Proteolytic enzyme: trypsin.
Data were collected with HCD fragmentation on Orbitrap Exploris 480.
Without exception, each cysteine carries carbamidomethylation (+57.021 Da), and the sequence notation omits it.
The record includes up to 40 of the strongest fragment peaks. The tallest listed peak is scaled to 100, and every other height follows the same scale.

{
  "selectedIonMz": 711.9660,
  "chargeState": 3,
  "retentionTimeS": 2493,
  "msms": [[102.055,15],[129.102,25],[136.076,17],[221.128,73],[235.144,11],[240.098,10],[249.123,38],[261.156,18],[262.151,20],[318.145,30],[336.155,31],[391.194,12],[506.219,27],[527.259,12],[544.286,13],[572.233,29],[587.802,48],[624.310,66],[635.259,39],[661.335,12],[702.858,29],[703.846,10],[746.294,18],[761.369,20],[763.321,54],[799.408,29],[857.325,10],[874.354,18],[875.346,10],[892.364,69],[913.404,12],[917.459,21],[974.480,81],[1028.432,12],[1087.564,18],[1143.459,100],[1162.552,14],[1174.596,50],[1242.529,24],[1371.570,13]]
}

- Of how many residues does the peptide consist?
  Number of residues: 17.

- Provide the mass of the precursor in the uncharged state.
  Mass (neutral) 2132.876 Da, computed as (m/z − 1.00728) × 3.

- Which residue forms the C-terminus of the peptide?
  Arginine, i.e. R.

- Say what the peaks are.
  y(2) +SR = 262.151 | y(3) +E = 391.194 | y(4) +D = 506.219 | y(5) +E = 635.259 | y(6) +Q = 763.321 | y(7) +E = 892.364 | b(7) = 913.404 | b(8) +D = 1028.432 | b(9) +D = 1143.459 | b(9)++ = 572.233 | b(10) +V = 1242.529 | b(11) +E = 1371.570 | y(6)-NH3 = 746.294 | y(7)-H2O = 874.354 | a(2) = 235.144 | immonium E = 102.055 | immonium Y = 136.076

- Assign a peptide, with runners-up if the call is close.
  VYRESYDDDVEQEDESR
Confidence: confident
Other contenders: none found
Likely also present: TFSIGGVHPHENK, 2+, precursor 711.86. Ions: b(2) = 249.123 | y(2) = 261.156 | b(3) = 336.155 | y(4) = 527.259 | y(5) = 624.310 | y(6) = 761.369 | b(8) = 799.408 | y(8) = 917.459 | y(9) = 974.480 | y(10) = 1087.564 | y(11) = 1174.596